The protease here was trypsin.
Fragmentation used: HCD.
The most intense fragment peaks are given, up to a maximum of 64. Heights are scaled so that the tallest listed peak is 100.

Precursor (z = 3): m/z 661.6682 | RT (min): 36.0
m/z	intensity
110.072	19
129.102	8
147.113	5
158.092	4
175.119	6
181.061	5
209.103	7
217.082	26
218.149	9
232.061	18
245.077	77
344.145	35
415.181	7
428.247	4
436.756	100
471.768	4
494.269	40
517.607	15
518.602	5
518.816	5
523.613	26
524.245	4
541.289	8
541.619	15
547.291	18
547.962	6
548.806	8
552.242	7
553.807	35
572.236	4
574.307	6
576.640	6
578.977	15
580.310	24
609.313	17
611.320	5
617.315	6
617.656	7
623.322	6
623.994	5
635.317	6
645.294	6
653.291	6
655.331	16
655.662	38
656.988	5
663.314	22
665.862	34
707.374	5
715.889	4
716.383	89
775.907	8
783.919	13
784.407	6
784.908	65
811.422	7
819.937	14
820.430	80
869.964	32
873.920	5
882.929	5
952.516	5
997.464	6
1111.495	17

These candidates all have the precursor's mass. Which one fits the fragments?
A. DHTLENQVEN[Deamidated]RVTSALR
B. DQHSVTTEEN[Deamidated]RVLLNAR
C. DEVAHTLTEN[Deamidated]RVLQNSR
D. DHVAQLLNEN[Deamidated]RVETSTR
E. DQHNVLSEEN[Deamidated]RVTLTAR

C fits best.

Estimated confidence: 95%
Identified fragments:
175.119 y1+
436.756 y7++
494.269 y8++
609.313 y10++
665.862 y11++
716.383 y12++
784.908 y13++
820.430 y14++
547.291 y14+++
869.964 y15++
580.310 y15+++
623.322 y16+++
245.077 b2+
344.145 b3+
415.181 b4+
552.242 b5+
653.291 b6+
1111.495 b10+
158.092 y1-NH3+
428.247 y7-NH3++
707.374 y12-H2O++
775.907 y13-H2O++
811.422 y14-H2O++
217.082 a2+
524.245 a5+
655.662 parent-H2O+++
209.103 internal-AH
110.072 Imm-H